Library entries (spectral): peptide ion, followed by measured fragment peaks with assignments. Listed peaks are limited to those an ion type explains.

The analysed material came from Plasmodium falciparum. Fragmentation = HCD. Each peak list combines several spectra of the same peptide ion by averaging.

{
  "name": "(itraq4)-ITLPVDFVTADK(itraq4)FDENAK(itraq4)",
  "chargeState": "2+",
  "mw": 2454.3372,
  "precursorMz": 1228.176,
  "peak_list": [[145.11, 44, "cleaved tag"], [258.19, 22, "b1"], [291.21, 100, "y1"], [312.15, 40, "PVD internal"], [341.23, 58, "b2-H2O"], [359.24, 41, "b2"], [362.25, 29, "y2"], [444.33, 56, "a3"], [454.31, 48, "b3-H2O"], [472.33, 77, "b3"], [476.29, 37, "y3"], [535.30, 14, "DK(itraq4)F internal"], [587.33, 17, "y4-H2O"], [605.34, 64, "y4"], [664.34, 16, "K(itraq4)FDE internal"], [720.37, 24, "y5"], [783.47, 43, "b6"], [867.43, 36, "y6"]]
}
ID confidence: confident, 99%

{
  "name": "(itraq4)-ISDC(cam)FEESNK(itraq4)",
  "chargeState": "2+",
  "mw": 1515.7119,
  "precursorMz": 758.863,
  "peak_list": [[133.04, 3, "imm C(cam)"], [145.11, 58, "cleaved tag"], [230.20, 14, "a1"], [258.19, 18, "b1"], [277.12, 3, "FE internal"], [291.22, 79, "y1"], [345.23, 6, "b2"], [388.23, 12, "y2-NH3"], [405.26, 31, "y2"], [442.24, 8, "b3-H2O"], [460.25, 100, "b3"], [474.28, 8, "y3-H2O"], [475.26, 3, "y3-NH3"], [492.29, 73, "y3"], [592.29, 12, "a4"], [603.32, 11, "y4-H2O"], [620.28, 21, "b4"], [621.33, 43, "y4"], [732.37, 9, "y5-H2O"], [739.36, 8, "a5"], [740.35, 5, "a5 iso1"], [749.86, 14, "parent-H2O²⁺"], [750.37, 45, "y5"], [767.35, 11, "b5"], [868.40, 3, "a6"], [896.39, 20, "b6"], [897.45, 21, "y6"], [1025.44, 12, "b7"], [1040.45, 6, "y7-NH3"], [1057.48, 34, "y7"], [1172.50, 11, "y8"], [1226.51, 3, "b9"], [1227.50, 4, "b9 iso1"], [1242.51, 6, "y9-NH3"], [1259.54, 34, "y9"]]
}
ID confidence: confident, 99%

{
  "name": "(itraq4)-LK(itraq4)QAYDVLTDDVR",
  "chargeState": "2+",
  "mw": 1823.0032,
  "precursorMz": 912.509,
  "peak_list": [[136.08, 6, "imm Y"], [145.11, 14, "cleaved tag"], [158.09, 3, "y1-NH3"], [175.12, 22, "y1"], [215.14, 3, "LT internal"], [230.20, 4, "a1"], [257.16, 4, "y2-NH3"], [258.19, 6, "b1"], [274.19, 100, "y2"], [389.21, 16, "y3"], [502.40, 3, "a2"], [504.24, 2, "y4"], [504.29, 8, "b6²⁺"], [530.39, 9, "b2"], [553.83, 6, "b7²⁺"], [605.29, 4, "y5"], [610.37, 2, "b8²⁺"], [630.46, 3, "a3"], [658.45, 10, "b3"], [718.37, 4, "y6"], [729.49, 9, "b4"], [775.92, 6, "b11²⁺"], [783.92, 12, "y12²⁺"], [817.44, 24, "y7"], [864.56, 3, "a5"], [892.55, 6, "b5"], [903.51, 7, "parent-H2O²⁺"], [904.01, 9, "parent-H2O²⁺ iso1"], [932.47, 6, "y8"], [1007.58, 25, "b6"], [1095.53, 7, "y9"], [1106.65, 7, "b7"], [1166.57, 12, "y10"], [1219.74, 4, "b8"], [1277.61, 3, "y11-NH3"], [1294.63, 8, "y11"], [1435.80, 4, "b10"], [1550.83, 9, "b11"], [1566.84, 3, "y12"]]
}
ID confidence: confident, 99%